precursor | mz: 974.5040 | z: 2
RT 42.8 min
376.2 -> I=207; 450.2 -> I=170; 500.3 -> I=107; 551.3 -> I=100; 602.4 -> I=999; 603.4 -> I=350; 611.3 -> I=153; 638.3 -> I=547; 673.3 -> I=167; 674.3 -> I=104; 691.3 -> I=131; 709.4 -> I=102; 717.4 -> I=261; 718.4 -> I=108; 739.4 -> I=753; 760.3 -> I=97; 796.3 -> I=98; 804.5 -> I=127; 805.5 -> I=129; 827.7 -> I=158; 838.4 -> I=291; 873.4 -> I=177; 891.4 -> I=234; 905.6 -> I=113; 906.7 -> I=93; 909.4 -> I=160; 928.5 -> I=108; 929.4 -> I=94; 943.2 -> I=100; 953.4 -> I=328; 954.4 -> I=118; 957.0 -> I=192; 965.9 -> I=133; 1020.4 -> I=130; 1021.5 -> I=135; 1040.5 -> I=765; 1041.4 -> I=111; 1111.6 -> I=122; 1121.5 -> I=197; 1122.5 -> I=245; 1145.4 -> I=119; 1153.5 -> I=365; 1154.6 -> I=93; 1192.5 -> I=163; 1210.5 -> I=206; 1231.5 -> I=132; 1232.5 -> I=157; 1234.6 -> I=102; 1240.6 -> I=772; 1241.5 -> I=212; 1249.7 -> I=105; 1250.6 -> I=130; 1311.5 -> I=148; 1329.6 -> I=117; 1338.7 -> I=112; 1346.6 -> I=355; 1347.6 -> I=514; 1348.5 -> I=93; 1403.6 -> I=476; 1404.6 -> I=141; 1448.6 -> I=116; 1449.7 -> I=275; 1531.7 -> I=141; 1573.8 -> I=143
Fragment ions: 602.4: y3 | 1346.6: b13 | 603.4: y3 iso1 | 717.4: y4 | 376.2: y1 | 1121.5: y8 | 1232.5: y9-NH3 | 1231.5: b12 | 1020.4: y7 | 804.5: y5 | 1329.6: b13-NH3 | 1448.6: y11 | 905.6: y6 | 718.4: y4 iso1 | 928.5: b9 | 500.3: b5 | 1249.7: y9
Leading candidate: SSVLIAQQTDTSDPEK[TMT6plex] (0.99)
Modified residues: a TMT 6/10/11-plex tag on K16
Precursor error: -3.3 ppm
Backbone bonds with an ion: 9 of 15
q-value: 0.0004
From protein: Ran GTPase-activating protein 1 (RANGAP1, P46060)
Position in protein: 453-468
Organism: Homo sapiens
Observed mass: 1946.993 Da

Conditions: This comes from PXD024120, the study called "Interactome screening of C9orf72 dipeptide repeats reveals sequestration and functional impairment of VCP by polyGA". organism=Homo sapiens. Recorded for this sample: strain: HEK293T; material: cells; extract: streptavidin pull-down of biotinylated proteins; mixed conditions: BioID2 alone, BioID2-polyGP, -polyGA, -polyPA, -polyGR, -polyPR, pools. Enzyme used for proteolysis: trypsin. Precursors were fragmented using CID; instrument: Orbitrap Fusion Lumos. Expect fragment mass errors of up to 0.5 m/z.